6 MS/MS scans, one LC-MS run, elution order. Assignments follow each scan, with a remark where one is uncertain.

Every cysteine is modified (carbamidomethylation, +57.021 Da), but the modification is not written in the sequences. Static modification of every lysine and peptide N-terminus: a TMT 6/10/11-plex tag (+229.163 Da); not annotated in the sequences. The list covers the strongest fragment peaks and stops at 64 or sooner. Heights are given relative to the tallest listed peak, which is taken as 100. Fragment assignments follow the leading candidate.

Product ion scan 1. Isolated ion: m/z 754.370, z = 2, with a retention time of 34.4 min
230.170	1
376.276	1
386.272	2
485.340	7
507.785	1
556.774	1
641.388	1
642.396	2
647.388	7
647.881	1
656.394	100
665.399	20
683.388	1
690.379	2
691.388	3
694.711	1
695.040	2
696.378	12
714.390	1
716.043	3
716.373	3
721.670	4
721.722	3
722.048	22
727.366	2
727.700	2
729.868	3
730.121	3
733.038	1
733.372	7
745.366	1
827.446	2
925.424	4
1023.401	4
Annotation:
ion	m/z
y1 +K	376.276
y6	1023.401
b1 +R	386.272
b2 +V	485.340
y6-H3PO4	925.424
precursor-H2O(2+)	745.366
intact tag	230.170
Candidate: RVPS[Phospho]SS[Phospho]EK (speculative); alternatively RVPSS[Phospho]S[Phospho]EK (speculative); alternatively RVPS[Phospho]S[Phospho]SEK (speculative)
Too few site-determining ions to place the modification firmly.
From protein: Uncharacterized protein (PF3D7_0932000, C0H583) | Protein's organism: Plasmodium falciparum

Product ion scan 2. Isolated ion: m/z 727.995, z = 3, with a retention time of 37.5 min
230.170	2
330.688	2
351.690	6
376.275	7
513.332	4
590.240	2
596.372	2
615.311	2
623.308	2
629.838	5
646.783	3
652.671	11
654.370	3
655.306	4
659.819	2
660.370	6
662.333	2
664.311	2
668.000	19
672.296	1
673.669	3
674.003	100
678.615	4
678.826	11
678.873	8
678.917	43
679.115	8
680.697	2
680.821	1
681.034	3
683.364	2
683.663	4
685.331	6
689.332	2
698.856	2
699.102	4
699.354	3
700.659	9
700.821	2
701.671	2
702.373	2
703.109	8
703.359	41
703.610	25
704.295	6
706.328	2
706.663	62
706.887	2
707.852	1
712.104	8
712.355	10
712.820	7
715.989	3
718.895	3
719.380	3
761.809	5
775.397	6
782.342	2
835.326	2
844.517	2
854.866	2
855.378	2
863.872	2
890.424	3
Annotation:
ion	m/z
y1 +K	376.275
y2 +H	513.332
y3 +M[Oxidation]	660.370
y3(2+)	330.688
y4 +D	775.397
y5 +D	890.424
b4	702.373
b4(2+)	351.690
b7(2+) +S[Phospho]M[Oxidation]Y	590.240
b8(2+) +L	646.783
b9(2+) +D	704.295
b10(2+) +D	761.809
b11(2+) +M[Oxidation]	835.326
y3-CH4SO	596.372
b9-H3PO4(2+)	655.306
b10-H3PO4(2+)	712.820
b12-H3PO4(2+)	854.866
precursor-CH4SO(3+)	706.663
intact tag	230.170
Candidate: NRSDS[Phospho]M[Oxidation]YLDDM[Oxidation]HK (fair); alternatively NRS[Phospho]DSM[Oxidation]YLDDM[Oxidation]HK (speculative)
Too few site-determining ions to place the modification firmly.
From protein: phosphoinositide 5-phosphatase (PF3D7_0705500, Q8IC15) | Protein's organism: Plasmodium falciparum

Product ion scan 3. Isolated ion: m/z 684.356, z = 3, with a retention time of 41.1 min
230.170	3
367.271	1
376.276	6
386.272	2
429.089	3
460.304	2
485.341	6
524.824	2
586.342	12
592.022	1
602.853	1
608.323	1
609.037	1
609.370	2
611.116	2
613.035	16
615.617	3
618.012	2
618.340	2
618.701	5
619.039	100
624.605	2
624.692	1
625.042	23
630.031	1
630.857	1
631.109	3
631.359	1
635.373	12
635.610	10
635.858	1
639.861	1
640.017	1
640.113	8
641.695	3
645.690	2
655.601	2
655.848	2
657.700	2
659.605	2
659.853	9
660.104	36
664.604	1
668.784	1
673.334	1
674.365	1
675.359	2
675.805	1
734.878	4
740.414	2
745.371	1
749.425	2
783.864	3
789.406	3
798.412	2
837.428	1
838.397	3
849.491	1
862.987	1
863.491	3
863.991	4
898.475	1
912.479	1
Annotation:
ion	m/z
y1 +K	376.276
y4(2+) +KAD	460.304
y5(2+) +E	524.824
y6(2+) +S[Phospho]	608.323
y9(2+) +PS[Phospho]S	783.864
b1 +R	386.272
b2 +V	485.341
b8(2+)	745.371
b10(2+) +AD	838.397
y7-H3PO4(2+)	602.853
y9-H3PO4(2+)	734.878
b10-H3PO4(2+)	789.406
intact tag	230.170
Candidate: RVPS[Phospho]SS[Phospho]EKADK (fair); alternatively RVPS[Phospho]S[Phospho]SEKADK (speculative); alternatively RVPSS[Phospho]S[Phospho]EKADK (speculative)
Too few site-determining ions to place the modification firmly.
From protein: Uncharacterized protein (PF3D7_0932000, C0H583) | Protein's organism: Plasmodium falciparum

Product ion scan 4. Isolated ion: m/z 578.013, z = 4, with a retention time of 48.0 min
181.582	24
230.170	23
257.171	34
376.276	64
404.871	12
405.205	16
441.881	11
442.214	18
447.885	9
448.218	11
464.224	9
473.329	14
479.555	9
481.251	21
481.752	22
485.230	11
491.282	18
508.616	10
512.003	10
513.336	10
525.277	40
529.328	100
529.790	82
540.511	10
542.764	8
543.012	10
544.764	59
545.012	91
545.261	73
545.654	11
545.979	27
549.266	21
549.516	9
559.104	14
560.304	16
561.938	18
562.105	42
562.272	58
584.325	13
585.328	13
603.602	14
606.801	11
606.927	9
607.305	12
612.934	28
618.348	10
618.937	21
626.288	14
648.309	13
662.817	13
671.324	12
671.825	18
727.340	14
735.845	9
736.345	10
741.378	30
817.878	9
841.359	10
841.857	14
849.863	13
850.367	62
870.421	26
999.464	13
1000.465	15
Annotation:
ion	m/z
y1 +K	376.276
y2 +H	513.336
y2(2+)	257.171
y12(3+)	606.927
b2 +NF	491.282
b4 +SY	741.378
b5 +E	870.421
b6 +E	999.464
y6-H3PO4(2+)	481.251
y8-H3PO4(2+)	606.801
y9-H3PO4(2+)	671.324
y10-H3PO4(2+)	735.845
b3-H2O	560.304
b12-H3PO4(2+)	849.863
intact tag	230.170
y6-H3PO4(2+) M+1	481.752
y8-H3PO4(2+) M+1	607.305
y9-H3PO4(2+) M+1	671.825
y10-H3PO4(2+) M+1	736.345
b6 M+1	1000.465
Candidate: NFSYEENHYS[Phospho]TDHK (tentative); alternatively NFSYEENHYST[Phospho]DHK (tentative)
Too few site-determining ions to place the modification firmly.
From protein: U1 small nuclear ribonucleoprotein C (PF08_0084, Q8IAW3) | Protein's organism: Plasmodium falciparum

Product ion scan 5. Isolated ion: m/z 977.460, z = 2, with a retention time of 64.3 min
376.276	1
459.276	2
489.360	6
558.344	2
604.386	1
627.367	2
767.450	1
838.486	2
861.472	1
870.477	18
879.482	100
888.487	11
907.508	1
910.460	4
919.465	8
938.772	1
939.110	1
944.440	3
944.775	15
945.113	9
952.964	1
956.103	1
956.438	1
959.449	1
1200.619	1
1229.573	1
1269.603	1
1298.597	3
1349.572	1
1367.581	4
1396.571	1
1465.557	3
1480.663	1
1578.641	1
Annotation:
ion	m/z
y1 +K	376.276
y2 +L	489.360
y3 +D	604.386
y4 +Y	767.450
y5 +A	838.486
y8 +SHS[Phospho]	1229.573
y9 +S[Phospho]	1396.571
b2 +TQ	459.276
b3 +V	558.344
b10	1465.557
b11 +L	1578.641
y6-H3PO4	907.508
y9-H3PO4	1298.597
b4-H3PO4	627.367
b10-H3PO4	1367.581
b11-H3PO4	1480.663
Candidate: TQVS[Phospho]SHS[Phospho]AYDLK (fair); alternatively TQVS[Phospho]S[Phospho]HSAYDLK (speculative); alternatively TQVSS[Phospho]HS[Phospho]AYDLK (speculative)
Too few site-determining ions to place the modification firmly.
From protein: Trophozoite stage antigen (PF3D7_0318700, Q9NDU5) | Protein's organism: Plasmodium falciparum

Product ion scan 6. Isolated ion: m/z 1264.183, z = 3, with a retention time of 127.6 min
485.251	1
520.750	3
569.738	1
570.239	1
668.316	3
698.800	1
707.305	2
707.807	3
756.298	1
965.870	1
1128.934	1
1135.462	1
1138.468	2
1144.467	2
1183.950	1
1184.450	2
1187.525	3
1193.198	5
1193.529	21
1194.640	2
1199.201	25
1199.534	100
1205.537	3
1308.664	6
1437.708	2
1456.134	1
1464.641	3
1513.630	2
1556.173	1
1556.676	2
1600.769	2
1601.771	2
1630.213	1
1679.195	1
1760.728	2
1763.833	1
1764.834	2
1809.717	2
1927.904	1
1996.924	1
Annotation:
ion	m/z
y3 +FYR	485.251
y8	1138.468
y8(2+)	569.738
y11(2+) +EED	756.298
b10	1308.664
b11 +E	1437.708
b12 +Y	1600.769
b13 +Y	1763.833
y5-H3PO4	668.316
y8-H3PO4(2+)	520.750
y11-H3PO4(2+)	707.305
y8(2+) M+1	570.239
y11-H3PO4(2+) M+1	707.807
b12 M+1	1601.771
b13 M+1	1764.834
Candidate: SLSSTFNNIDEYYYS[Phospho]ADEEDTRDNS[Phospho]FYR (fair); alternatively SLSSTFNNIDEYYYS[Phospho]ADEEDT[Phospho]RDNSFYR (speculative)
Too few site-determining ions to place the modification firmly.
From protein: choline-phosphate cytidylyltransferase (PF3D7_1316600, Q8IEE9) | Protein's organism: Plasmodium falciparum

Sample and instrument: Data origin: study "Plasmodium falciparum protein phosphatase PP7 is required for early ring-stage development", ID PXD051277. The sample under study is from Plasmodium falciparum 3D7. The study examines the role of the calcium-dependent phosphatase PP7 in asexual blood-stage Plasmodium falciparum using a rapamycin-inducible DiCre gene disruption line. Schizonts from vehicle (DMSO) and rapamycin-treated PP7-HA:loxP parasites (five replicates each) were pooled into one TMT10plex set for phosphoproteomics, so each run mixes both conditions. Sample details: strain: 3D7 DiCre PP7-HA:loxP; material: schizonts (saponin-lysed parasite pellet); medium: RPMI 1640 with Albumax II in human erythrocytes; extract: SMOAC phosphopeptide enrichment, basic reversed-phase fractionation; tmt channels: vehicle (DMSO) vs rapamycin-induced PP7 disruption, 5 each; fraction: fraction 4. Proteins were proteolysed with trypsin. Data were collected with CID fragmentation on Orbitrap Eclipse.